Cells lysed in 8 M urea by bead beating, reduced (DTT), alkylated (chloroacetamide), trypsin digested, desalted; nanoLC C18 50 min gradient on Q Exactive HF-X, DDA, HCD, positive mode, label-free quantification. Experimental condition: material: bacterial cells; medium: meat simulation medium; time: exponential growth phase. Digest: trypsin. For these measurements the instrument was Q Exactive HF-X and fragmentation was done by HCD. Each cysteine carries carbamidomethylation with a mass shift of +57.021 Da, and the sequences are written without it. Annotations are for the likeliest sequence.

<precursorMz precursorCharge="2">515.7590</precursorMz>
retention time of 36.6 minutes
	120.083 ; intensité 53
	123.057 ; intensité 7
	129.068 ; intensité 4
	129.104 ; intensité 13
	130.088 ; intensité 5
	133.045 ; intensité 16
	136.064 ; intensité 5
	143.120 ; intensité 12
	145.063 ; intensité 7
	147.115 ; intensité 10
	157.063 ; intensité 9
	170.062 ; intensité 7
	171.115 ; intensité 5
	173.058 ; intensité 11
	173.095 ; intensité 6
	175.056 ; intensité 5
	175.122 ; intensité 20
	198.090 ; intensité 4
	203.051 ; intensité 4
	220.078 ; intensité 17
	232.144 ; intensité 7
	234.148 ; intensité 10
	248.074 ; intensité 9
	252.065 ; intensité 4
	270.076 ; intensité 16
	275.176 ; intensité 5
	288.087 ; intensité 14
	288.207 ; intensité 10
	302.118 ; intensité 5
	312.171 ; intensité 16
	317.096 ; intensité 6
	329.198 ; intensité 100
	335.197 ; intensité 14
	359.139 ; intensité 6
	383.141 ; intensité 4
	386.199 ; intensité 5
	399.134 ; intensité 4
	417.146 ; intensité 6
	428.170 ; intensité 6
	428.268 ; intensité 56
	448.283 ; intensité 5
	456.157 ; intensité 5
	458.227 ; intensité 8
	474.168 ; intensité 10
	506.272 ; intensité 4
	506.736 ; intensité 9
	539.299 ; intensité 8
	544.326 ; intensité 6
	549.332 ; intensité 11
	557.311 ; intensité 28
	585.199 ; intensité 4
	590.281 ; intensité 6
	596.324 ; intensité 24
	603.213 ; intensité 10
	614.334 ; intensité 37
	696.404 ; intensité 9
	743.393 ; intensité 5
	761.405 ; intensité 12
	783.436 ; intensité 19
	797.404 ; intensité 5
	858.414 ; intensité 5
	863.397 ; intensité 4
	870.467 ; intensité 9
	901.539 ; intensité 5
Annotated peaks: y1 147.115, y2 234.148, y3 335.197, y4 448.283, y5 549.332, y6 696.404, y7 783.436, y8 870.467, b2 248.074, y1-H2O 129.104, y1-NH3 130.088, b3-H2O 317.096, a1 133.045, a2 220.078, imm. F 120.083
Putative peptide: CSSFTLTSK
Confidence: 0.90
Mods: only the fixed ones
Backbone bonds with an ion: 8 of 8
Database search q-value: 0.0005
Observed mass: 1029.503 Da
Residues the ladder does not order: none